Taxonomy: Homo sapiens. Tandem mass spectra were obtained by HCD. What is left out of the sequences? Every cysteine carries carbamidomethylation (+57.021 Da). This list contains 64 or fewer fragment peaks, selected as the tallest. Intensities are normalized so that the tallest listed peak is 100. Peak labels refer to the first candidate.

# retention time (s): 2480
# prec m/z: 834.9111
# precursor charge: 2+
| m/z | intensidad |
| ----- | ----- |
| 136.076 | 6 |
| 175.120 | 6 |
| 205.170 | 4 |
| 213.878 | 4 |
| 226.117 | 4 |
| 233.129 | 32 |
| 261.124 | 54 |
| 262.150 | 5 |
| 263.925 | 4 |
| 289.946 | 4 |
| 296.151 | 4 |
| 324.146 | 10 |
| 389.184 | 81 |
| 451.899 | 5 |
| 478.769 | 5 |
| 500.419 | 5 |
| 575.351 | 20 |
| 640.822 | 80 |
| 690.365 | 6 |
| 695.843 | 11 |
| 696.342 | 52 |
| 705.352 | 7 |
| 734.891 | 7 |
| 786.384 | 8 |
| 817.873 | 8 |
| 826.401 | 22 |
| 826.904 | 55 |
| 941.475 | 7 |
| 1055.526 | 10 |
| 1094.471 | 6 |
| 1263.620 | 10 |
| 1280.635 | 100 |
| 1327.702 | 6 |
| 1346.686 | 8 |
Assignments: 1280.635 y11 | 389.184 b3 | 640.822 y11 2+ | 261.124 b2 | 696.342 y12-NH3 2+ | 233.129 a2 | 826.401 prec-NH3 2+ | 575.351 y5 | 695.843 y12-H2O 2+ | 1263.620 y11-NH3 | 1055.526 y9 | 786.384 y13 2+ | 941.475 y8 | 136.076 imm. Y | 1094.471 b9 | 175.120 y1 | 262.150 y2 | 226.117 QP internal
Peptide: PYQPQNNHDSLLSR
Match probability: 0.99
Competing matches: -
Elemental formula: C71H109N23O24 | Calculated mass: 1667.8016 Da | Explained intensity: 78% | Bonds covered: 8 of 13 | Measured neutral mass: 1667.808 Da